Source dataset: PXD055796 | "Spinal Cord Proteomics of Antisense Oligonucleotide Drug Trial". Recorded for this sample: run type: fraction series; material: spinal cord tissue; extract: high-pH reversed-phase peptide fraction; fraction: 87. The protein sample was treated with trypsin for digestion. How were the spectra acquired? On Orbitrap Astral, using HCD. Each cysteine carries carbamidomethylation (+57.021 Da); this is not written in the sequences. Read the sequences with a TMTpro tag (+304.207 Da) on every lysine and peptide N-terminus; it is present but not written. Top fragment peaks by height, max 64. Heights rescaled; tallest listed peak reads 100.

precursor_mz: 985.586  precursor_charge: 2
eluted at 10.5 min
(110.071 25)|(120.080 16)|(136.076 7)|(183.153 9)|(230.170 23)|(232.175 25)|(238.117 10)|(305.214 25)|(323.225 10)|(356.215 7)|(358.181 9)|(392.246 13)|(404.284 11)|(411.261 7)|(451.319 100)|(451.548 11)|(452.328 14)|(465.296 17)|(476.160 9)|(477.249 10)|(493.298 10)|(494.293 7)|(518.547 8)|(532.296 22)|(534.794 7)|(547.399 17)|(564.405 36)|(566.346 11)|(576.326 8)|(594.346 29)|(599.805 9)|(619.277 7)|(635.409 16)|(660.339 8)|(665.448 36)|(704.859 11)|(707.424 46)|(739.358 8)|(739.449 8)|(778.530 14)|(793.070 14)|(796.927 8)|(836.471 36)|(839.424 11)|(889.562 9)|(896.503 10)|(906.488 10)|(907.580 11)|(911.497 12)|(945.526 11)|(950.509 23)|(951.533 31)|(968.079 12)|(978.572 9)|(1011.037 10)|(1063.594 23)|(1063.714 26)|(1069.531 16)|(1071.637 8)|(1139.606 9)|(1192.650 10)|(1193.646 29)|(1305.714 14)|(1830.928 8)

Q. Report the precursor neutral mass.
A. 1969.157 Da, i.e. (m/z − 1.00728) × 2.

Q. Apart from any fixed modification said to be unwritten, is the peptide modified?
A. Modifications to report: none.

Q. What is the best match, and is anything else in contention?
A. {"STTIENIEITIK": "99%"}

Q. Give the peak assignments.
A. tag ion (305.214); IEI internal (356.215); b1 (392.246); y1 (451.319); a2 (465.296); b2 (493.298); y2 (564.405); a3 (566.346); b3-H2O (576.326); b3 (594.346); y3 (665.448); b4 (707.424); y10++ (739.449); y4 (778.530); b5 (836.471); y5-H2O (889.562); y5 (907.580); b6 (950.509); b7 (1063.594); b8 (1192.650); b9 (1305.714)